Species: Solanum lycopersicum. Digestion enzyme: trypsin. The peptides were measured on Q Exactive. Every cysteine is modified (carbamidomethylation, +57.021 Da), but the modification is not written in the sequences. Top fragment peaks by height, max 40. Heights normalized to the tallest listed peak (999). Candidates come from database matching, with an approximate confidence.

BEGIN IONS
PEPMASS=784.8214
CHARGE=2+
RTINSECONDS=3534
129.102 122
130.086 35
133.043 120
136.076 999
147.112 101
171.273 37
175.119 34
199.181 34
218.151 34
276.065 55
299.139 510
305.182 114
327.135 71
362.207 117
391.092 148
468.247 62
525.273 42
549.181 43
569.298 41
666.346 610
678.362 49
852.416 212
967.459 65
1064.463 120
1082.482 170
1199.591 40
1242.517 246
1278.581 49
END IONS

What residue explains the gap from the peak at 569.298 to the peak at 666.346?
The residue mass of proline (P) is 97.053, which matches the gap of 97.048.

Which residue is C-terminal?
It is lysine (K).

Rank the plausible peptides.
YYCDDWPTYSAK (almost certain)

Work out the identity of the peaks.
y(1)-H2O 129.102
y(1)-NH3 130.086
Imm-C(cam) 133.043
Imm-Y 136.076
y(1) 147.112
y(2) 218.151
internal-CD 276.065
a(2) 299.139
y(3) 305.182
b(2) 327.135
internal-CDD 391.092
y(4) 468.247
y(5) 569.298
y(6) 666.346
y(7) 852.416
y(8) 967.459
y(9)-H2O 1064.463
y(9) 1082.482
y(10) 1242.517